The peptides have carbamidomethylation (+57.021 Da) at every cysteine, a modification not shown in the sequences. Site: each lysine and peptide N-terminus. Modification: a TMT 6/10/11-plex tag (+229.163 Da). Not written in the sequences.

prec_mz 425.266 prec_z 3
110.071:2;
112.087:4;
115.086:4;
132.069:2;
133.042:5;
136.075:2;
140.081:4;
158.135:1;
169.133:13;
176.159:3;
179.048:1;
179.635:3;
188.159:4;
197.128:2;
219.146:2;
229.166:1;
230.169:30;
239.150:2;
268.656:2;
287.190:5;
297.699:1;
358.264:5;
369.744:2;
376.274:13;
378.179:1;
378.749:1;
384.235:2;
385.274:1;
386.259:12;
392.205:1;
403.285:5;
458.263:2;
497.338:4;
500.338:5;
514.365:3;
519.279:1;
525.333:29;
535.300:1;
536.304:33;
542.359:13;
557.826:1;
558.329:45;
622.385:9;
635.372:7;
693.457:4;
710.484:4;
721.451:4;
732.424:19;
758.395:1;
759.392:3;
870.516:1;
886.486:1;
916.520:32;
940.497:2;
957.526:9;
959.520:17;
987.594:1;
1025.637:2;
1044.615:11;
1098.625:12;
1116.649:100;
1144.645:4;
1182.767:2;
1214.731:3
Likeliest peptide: GVRPVCK
How sure: 0.99
Formula: C50[13C]8H102N14[15N]2O13S
Protein's organism: Nematostella vectensis
What each peak is: {"y1": 376.274, "y2": 536.304, "y2²⁺": 268.656, "y3": 635.372, "y4": 732.424, "y6": 987.594, "b1": 287.190, "b2": 386.259, "b3": 542.359, "b5²⁺": 369.744, "y2-NH3": 519.279, "b3-NH3": 525.333, "b4-NH3": 622.385, "b5-NH3": 721.451, "a2": 358.264, "a3": 514.365, "imm. R-NH3": 112.087, "imm. C(cam)": 133.042, "whole tag": 230.169}

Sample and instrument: Organism: Nematostella vectensis. Digestion was done with trypsin. MS/MS acquired on Q Exactive.